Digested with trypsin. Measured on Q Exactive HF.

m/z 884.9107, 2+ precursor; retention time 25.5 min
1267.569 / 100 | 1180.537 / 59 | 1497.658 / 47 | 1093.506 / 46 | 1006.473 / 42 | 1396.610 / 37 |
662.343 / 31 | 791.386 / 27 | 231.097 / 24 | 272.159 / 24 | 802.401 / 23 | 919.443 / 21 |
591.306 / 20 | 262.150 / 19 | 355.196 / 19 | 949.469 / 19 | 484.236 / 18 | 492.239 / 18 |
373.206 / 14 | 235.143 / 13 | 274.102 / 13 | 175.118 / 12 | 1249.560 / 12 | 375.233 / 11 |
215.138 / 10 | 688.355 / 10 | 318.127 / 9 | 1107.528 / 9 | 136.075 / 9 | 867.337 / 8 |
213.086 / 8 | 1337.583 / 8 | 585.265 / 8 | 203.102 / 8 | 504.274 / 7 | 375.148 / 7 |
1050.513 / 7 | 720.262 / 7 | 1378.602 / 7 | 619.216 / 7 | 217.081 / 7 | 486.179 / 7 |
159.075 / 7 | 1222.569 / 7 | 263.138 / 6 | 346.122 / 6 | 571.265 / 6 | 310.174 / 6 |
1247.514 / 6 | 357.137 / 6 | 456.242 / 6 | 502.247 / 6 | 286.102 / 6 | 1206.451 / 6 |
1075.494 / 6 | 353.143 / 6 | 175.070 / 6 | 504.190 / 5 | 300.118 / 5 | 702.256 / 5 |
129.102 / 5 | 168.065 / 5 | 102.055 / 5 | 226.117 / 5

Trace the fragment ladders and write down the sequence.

Since the precursor at m/z 884.9107 has charge 2+, its neutral mass is 1767.807 Da.

From the C-terminus, the y series, with water plus one proton (19.018) as its origin:
y1 175.118: +156.100 = R
y2 262.150: +87.032 = S
y3 375.233: +113.083 = L/I
y4 504.274: +129.041 = E
y5 591.306: +87.032 = S
y6 662.343: +71.037 = A
y7 791.386: +129.043 = E
y8 919.443: +128.057 = Q
y9 1006.473: +87.030 = S
y10 1093.506: +87.033 = S
y11 1180.537: +87.031 = S
y12 1267.569: +87.032 = S
y13 1396.610: +129.041 = E
y14 1497.658: +101.048 = T
From the final y ion to the whole peptide (MH+): 271.16 = a gap that this step does not resolve

b series, read from the N-terminus, starting from a proton (1.007):
b2 159.075: +158.068 = perhaps A + S, or G + T (order unknown)
b3 272.159: +113.084 = L/I
b4 373.206: +101.047 = T
b5 502.247: +129.041 = E

Together the steps give {158.068}LTESSSSQEASELSR, with each open stretch written as its mass. Any L could be I.

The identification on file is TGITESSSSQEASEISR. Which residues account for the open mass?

158.068 = TG (calculated 158.069)
The peptide's calculated mass is 1767.812 Da.

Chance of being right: 99%
Explained peaks: 1267.569 = y12; 1180.537 = y11; 1497.658 = y14; 1093.506 = y10; 1006.473 = y9; 1396.610 = y13; 662.343 = y6; 791.386 = y7; 231.097 = TE internal; 272.159 = b3; 919.443 = y8; 591.306 = y5; 262.150 = y2; 355.196 = b4-H2O; 484.236 = b5-H2O; 373.206 = b4; 175.118 = y1; 1249.560 = y12-H2O; 375.233 = y3; 215.138 = IT internal; 318.127 = TES internal; 213.086 = TE-H2O internal; 203.102 = TE-CO internal; 504.274 = y4; 1378.602 = y13-H2O; 217.081 = ES internal; 159.075 = b2; 571.265 = b6-H2O; 502.247 = b5; 1075.494 = y10-H2O; 175.070 = SS internal; 300.118 = TES-H2O internal; 102.055 = imm(E)